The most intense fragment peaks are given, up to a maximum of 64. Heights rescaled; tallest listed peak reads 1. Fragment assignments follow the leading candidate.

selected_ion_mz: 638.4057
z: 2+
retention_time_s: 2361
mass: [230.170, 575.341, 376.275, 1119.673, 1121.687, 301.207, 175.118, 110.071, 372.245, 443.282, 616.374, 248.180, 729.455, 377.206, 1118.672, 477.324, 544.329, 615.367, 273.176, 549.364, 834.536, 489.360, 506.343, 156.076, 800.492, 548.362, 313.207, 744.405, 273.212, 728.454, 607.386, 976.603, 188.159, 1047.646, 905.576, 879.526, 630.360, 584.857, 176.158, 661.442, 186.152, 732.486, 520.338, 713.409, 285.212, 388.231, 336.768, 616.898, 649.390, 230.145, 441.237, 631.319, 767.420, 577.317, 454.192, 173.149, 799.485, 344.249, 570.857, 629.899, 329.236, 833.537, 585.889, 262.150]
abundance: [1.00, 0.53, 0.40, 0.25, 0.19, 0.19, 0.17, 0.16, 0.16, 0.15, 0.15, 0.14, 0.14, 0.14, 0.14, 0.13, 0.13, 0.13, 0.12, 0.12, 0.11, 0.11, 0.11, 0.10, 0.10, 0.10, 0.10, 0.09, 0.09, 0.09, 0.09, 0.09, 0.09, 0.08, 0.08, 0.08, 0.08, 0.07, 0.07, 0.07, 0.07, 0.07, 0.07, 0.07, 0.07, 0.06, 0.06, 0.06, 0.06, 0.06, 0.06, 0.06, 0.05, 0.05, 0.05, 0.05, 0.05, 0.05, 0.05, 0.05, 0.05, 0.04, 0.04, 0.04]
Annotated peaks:
230.170 → intact tag
273.212 → a1
301.207 → b1
344.249 → a2
372.245 → b2
376.275 → y1
443.282 → b3
477.324 → y2
544.329 → b4
548.362 → y3
615.367 → b5
629.899 → parent-NH3++
661.442 → y4
728.454 → b6
732.486 → y5
799.485 → b7
833.537 → y6
Candidate sequences:
1) (+229.16)-AAATALATK(+229.16), 99%
Modifications: a TMT 6/10/11-plex tag on the N-terminus and a TMT 6/10/11-plex tag on K9; Theoretical neutral mass: 1274.7964 Da; Matched intensity: 38%; Cleavages seen: 8 of 8; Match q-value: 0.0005; Protein match: Large ribosomal subunit protein uL4 (Rpl4, Q9D8E6); Protein positions: 356-364; Species: Mus musculus; Specificity: one end was not made by the enzyme; Order not shown by the fragments: none

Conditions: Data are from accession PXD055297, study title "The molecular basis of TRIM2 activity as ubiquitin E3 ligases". The study's record names Homo sapiens and Mus musculus. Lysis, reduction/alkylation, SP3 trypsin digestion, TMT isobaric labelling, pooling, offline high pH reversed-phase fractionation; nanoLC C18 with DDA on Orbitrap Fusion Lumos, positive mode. Protein cleavage by trypsin. Peptides were fragmented with HCD.